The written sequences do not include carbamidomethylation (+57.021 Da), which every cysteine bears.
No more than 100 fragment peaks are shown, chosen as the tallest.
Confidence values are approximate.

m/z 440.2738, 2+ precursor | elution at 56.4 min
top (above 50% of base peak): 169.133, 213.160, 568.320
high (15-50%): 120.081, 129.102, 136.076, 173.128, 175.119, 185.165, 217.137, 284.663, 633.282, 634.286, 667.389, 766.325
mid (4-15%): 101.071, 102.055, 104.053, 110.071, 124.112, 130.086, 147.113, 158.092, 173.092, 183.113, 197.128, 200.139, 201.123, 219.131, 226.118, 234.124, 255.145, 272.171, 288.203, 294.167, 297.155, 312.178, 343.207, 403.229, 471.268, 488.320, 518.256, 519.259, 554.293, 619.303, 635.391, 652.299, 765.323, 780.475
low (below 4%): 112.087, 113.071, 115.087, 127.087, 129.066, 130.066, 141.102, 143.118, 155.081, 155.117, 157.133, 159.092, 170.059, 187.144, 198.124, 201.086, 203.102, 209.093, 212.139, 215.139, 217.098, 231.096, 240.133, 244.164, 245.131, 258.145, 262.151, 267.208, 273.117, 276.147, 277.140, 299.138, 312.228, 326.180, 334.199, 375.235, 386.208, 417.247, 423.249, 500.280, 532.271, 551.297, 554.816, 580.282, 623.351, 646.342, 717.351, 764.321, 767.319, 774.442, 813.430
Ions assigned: imm Q = 101.071, imm R-NH3 = 112.087, y1-NH3 = 158.092, internal VP-CO = 169.133, y1 = 175.119, a2 = 185.165, internal VP = 197.128, internal PQ-CO = 198.124, b2 = 213.160, internal PQ = 226.118, y2-NH3 = 255.145, y2 = 272.171, y5-NH3²⁺ = 276.147, y5²⁺ = 284.663, internal PQA = 297.155, b3 = 312.228, y3-NH3 = 326.180, y6²⁺ = 334.199, y3 = 343.207, y4 = 471.268, y5-NH3 = 551.297, y5 = 568.320, y6 = 667.389, y7 = 780.475
Rank 1: VLVPQAPR
Confidence: 99%
Modified residues: none
Chemical formula: C40H70N12O10
Calculated monoisotopic mass: 878.5338 Da
Precursor error: -0.8 ppm
Intensity explained: 49%
Bond coverage: 7 of 7
Protein match: Alpha-1,6-mannosyl-glycoprotein 2-beta-N-acetylglucosaminyltransferase (Mgat2, Q921V5)
Protein's organism: Mus musculus
Observed mass: 878.533 Da
Order taken from the database: none

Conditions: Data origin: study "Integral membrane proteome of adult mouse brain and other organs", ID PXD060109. This sample is of Mus musculus origin. Sample conditions: genotype: wild type; material: bladder; extract: integral membrane fraction (carbonate-extracted); time: adult. Protein cleavage by trypsin.